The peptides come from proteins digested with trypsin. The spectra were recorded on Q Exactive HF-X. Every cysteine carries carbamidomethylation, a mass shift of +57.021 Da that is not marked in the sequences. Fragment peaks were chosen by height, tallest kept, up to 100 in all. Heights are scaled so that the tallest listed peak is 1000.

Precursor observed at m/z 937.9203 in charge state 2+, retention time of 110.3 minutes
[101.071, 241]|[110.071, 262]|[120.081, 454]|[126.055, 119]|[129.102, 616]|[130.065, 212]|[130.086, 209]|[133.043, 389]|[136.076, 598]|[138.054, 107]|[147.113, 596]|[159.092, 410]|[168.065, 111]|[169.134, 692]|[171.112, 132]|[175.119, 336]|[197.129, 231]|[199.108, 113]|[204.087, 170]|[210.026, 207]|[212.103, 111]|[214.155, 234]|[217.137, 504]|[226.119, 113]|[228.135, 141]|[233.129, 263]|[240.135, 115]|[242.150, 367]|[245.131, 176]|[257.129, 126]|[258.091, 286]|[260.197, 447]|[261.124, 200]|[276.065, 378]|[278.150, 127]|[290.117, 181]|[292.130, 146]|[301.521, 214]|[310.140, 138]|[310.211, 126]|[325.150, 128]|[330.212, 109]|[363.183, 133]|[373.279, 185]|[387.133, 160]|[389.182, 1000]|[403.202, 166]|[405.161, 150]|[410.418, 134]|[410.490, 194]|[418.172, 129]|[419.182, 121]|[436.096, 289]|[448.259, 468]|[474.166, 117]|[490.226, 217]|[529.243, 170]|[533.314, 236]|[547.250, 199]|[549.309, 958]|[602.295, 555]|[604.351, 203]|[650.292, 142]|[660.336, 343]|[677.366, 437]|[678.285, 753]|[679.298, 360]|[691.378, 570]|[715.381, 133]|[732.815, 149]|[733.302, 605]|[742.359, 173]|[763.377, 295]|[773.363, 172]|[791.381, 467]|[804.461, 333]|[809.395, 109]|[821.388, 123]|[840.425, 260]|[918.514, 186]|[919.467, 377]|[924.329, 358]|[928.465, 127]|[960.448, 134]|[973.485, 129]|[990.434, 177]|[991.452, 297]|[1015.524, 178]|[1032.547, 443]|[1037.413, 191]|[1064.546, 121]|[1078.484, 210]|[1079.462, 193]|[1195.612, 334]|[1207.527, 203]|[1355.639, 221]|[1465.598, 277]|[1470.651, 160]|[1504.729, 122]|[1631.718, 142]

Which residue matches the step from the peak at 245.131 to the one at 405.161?
The match is cysteine (C) with carbamidomethylation: gap 160.030, residue mass 160.031.

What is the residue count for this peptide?
Peptide length = 15 residues.

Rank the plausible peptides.
LMCDCYNNLSACLLK (firm, 99%)

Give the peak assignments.
129.102 (y1-H2O), 130.086 (y1-NH3), 133.043 (imm(C(cam))), 136.076 (imm(Y)), 147.113 (y1), 217.137 (a2), 245.131 (b2), 260.197 (y2), 373.279 (y3), 405.161 (b3), 436.096 (internal CDC), 533.314 (y4), 604.351 (y5), 691.378 (y6), 804.461 (y7), 918.514 (y8), 1015.524 (y9-NH3), 1032.547 (y9), 1195.612 (y10), 1355.639 (y11), 1470.651 (y12)